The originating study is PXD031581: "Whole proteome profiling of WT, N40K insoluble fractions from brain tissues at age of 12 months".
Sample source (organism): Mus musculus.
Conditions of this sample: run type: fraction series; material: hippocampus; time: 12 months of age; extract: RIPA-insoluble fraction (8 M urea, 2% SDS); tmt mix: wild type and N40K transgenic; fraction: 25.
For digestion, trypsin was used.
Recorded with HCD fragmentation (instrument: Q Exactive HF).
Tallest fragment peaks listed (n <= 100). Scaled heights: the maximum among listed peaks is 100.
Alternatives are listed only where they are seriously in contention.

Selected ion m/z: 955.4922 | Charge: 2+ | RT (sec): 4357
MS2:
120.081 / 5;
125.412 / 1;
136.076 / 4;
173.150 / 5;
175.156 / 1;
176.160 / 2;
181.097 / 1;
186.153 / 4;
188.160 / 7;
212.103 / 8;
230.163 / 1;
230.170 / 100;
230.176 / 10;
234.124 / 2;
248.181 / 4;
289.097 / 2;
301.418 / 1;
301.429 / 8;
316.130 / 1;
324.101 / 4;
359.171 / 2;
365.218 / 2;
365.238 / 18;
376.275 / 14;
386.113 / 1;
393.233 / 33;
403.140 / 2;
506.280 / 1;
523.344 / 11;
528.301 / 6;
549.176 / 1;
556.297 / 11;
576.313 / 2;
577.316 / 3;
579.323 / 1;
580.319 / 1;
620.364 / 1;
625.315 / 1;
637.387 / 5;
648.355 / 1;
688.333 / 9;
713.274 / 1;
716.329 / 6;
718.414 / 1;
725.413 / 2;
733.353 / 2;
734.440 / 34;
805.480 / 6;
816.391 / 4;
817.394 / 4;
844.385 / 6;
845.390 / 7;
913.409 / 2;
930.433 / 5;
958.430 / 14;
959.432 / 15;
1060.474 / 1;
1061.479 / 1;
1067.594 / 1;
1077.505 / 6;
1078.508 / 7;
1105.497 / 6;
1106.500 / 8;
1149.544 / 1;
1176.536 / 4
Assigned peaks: {"376.28": "y1 +K[TMT6plex]", "523.34": "y2 +F", "637.39": "y3 +N", "734.44": "y4 +P", "805.48": "y5 +A", "393.23": "b1 +[TMT6plex]-Y", "556.30": "b2 +Y", "716.33": "b3 +C[Carbamidomethyl]", "844.39": "b4 +Q", "958.43": "b5 +N", "1105.50": "b6 +F", "1176.54": "b7 +A", "620.36": "y3-NH3", "365.24": "a1", "528.30": "a2", "688.33": "a3", "816.39": "a4", "930.43": "a5", "1077.51": "a6", "212.10": "int(PN)", "289.10": "int(C[Carbamidomethyl]Q)", "324.10": "int(YC[Carbamidomethyl])", "359.17": "int(PNF)", "403.14": "int(C[Carbamidomethyl]QN)", "120.08": "imm. F", "136.08": "imm. Y", "230.17": "intact tag", "817.39": "a4 iso1", "959.43": "b5 iso1", "1078.51": "a6 iso1", "1106.50": "b6 iso1"}
Interpretation: [TMT6plex]-YYC[Carbamidomethyl]QNFAPNFK[TMT6plex]
Certainty: 0.99
Competing matches: nothing close
PTMs: a TMT 6/10/11-plex tag on the N-terminus, carbamidomethylation on C3 and a TMT 6/10/11-plex tag on K11
Explained intensity: 81%
From protein: Nucleus accumbens-associated protein 1 (Nacc1, Q7TSZ8)
Position in protein: 428-438
Precursor neutral mass: 1908.970 Da
Order taken from the database: none